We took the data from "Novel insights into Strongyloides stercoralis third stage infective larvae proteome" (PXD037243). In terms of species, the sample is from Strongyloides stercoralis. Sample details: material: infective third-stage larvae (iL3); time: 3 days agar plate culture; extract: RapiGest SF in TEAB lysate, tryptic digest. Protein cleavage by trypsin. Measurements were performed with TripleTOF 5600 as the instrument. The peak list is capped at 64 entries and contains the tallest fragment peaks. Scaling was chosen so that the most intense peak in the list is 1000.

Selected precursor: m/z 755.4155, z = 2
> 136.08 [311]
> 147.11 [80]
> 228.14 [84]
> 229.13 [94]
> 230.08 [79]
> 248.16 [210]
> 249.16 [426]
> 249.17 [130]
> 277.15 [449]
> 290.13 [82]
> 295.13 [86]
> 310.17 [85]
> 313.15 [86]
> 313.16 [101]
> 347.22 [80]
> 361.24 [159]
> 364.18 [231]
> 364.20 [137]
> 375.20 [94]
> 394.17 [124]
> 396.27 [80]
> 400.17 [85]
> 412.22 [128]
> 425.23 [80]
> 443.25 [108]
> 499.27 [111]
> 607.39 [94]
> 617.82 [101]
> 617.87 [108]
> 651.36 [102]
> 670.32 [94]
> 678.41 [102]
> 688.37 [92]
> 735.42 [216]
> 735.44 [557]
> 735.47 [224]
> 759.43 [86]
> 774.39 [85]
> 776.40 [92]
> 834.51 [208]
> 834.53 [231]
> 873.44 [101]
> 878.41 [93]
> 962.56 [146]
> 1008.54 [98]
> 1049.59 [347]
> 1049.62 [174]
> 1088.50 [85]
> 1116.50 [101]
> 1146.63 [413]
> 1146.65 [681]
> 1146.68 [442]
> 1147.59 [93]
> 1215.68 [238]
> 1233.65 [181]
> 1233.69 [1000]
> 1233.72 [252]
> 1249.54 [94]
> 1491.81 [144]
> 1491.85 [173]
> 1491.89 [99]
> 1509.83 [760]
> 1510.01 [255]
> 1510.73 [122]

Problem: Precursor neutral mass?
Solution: It is 1508.816 Da, since (m/z − 1.00728) × 2 gives that value.

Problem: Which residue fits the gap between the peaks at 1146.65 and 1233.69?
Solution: Subtraction gives 87.04, which matches the residue mass of serine (S) (87.03).

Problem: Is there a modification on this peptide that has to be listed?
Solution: No, none to report.

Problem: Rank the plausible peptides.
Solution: LYSPSQVGAFVLTK 0.99

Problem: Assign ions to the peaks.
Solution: immonium Y 136.08, y1 147.11, y2 248.16, a2 249.16, b2 277.15, PSQ internal 313.15, y3 361.24, PSQV internal 412.22, y5 607.39, y6 678.41, y7 735.44, y8 834.51, y9 962.56, y10 1049.59, y11 1146.65, y12-H2O 1215.68, y12 1233.69, prec 1509.83

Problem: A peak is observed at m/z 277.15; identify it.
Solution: That's b2 at m/z 277.15, in other words the first 2 residues (LY), charge 1+.